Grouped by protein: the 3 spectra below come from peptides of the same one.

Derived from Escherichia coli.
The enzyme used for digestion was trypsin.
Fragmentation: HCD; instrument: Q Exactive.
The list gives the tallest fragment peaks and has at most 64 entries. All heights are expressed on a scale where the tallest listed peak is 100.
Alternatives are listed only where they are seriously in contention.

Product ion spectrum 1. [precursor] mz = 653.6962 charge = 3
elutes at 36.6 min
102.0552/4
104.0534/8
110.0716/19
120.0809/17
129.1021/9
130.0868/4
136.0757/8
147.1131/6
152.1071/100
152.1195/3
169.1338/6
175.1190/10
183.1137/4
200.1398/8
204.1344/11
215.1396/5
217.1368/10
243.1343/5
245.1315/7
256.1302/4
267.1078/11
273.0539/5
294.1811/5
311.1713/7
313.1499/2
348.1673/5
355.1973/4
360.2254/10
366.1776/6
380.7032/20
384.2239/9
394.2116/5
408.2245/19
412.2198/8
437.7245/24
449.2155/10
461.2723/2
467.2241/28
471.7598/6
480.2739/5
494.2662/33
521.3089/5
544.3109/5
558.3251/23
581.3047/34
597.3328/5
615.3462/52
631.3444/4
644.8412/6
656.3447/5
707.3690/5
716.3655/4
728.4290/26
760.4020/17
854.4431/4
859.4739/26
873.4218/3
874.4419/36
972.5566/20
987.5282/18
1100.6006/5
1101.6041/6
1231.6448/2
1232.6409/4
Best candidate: HEVTPK(cr)NILMIGPTGVGK
Assignment confidence: 99%
Explained peaks: 152.1071 is y3 2+; 615.3462 is y7; 874.4419 is b7; 494.2662 is b8 2+; 467.2241 is b4; 728.4290 is y8; 859.4739 is y9; 437.7245 is b7 2+; 558.3251 is y6; 972.5566 is y10; 380.7032 is b6 2+; 408.2245 is internal PK(cr)N; 110.0716 is imm(H); 987.5282 is b8; 760.4020 is b6; 267.1078 is b2; 204.1344 is y2; 449.2155 is b4-H2O; 360.2254 is y4; 217.1368 is internal LM-CO; 129.1021 is y1-H2O; 104.0534 is imm(M); 412.2198 is internal PTGVG; 311.1713 is internal K(cr)N; 245.1315 is internal LM; 1101.6041 is b9 iso1; 366.1776 is b3; 147.1131 is y1; 1100.6006 is b9; 294.1811 is internal PK(cr); 521.3089 is internal PK(cr)NI; 597.3328 is y7-H2O; 348.1673 is b3-H2O; 355.1973 is internal PTGV; 130.0868 is y1-NH3; 102.0552 is imm(E); 256.1302 is internal GPT; 1231.6448 is b10; 313.1499 is internal GPTG; 461.2723 is y5

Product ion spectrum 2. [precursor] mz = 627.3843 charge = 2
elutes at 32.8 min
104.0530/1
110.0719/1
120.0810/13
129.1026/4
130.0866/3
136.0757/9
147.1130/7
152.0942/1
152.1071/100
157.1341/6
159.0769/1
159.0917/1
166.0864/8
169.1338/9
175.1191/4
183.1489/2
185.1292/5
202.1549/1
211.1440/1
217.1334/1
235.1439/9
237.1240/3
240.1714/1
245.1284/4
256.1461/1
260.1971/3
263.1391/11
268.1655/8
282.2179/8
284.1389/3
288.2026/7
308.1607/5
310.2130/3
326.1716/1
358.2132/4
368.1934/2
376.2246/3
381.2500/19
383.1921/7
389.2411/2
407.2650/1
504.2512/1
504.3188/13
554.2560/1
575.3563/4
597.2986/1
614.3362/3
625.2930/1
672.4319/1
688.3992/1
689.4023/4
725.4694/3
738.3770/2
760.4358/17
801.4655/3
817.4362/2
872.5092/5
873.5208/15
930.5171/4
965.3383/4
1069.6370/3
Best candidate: LAK(cr)LANAPFIK
Assignment confidence: 99%
Explained peaks: 381.2500 is b3; 760.4358 is y7; 873.5208 is y8; 504.3188 is y4; 120.0810 is imm(F); 147.1130 is y1; 157.1341 is a2; 185.1292 is b2; 575.3563 is y5; 689.4023 is y6; 129.1026 is y1-H2O; 358.2132 is internal PFI; 260.1971 is y2; 130.0866 is y1-NH3; 1069.6370 is y9; 407.2650 is y3

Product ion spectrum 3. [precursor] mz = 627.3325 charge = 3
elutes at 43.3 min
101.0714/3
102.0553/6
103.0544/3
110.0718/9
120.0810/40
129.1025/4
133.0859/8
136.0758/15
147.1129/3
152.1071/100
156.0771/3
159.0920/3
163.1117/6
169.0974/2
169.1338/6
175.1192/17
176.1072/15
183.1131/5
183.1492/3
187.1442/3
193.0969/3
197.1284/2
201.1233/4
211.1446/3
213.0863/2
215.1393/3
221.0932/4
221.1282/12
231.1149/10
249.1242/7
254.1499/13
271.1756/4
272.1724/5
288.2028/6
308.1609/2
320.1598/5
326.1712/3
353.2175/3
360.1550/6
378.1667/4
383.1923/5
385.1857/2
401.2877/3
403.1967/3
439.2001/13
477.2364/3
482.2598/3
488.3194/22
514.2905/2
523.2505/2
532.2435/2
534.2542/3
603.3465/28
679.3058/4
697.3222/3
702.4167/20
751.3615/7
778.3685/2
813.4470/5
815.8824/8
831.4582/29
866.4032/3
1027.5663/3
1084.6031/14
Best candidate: FTEVGYVGK(cr)EVDSIIR
Assignment confidence: 99%
Explained peaks: 120.0810 is imm(F); 831.4582 is y7; 603.3465 is y5; 488.3194 is y4; 702.4167 is y6; 175.1192 is y1; 136.0758 is imm(Y); 1084.6031 is y9; 254.1499 is internal GK(cr); 221.1282 is a2; 231.1149 is b2-H2O; 249.1242 is b2; 288.2028 is y2; 360.1550 is b3-H2O; 102.0553 is imm(E); 320.1598 is internal VGY; 383.1923 is internal GK(cr)E; 813.4470 is y7-H2O; 183.1131 is internal SI-H2O; 201.1233 is internal SI; 221.0932 is internal GY; 378.1667 is b3; 271.1756 is y2-NH3; 679.3058 is b6-H2O; 697.3222 is b6; 353.2175 is internal VGK(cr); 401.2877 is y3; 534.2542 is b5; 477.2364 is b4; 193.0969 is internal GY-CO; 482.2598 is internal VGK(cr)E; 326.1712 is internal K(cr)E; 514.2905 is y8 2+; 778.3685 is b7-H2O; 308.1609 is internal K(cr)E-H2O

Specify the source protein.
ATP-dependent protease ATPase subunit HslU (hslU, P0A6H6).

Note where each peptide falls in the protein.
HEVTPKNILMIGPTGVGK (46-63), LAKLANAPFIK (70-80), FTEVGYVGKEVDSIIR (86-101).

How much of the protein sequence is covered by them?
Coverage 10% (45/443 residues).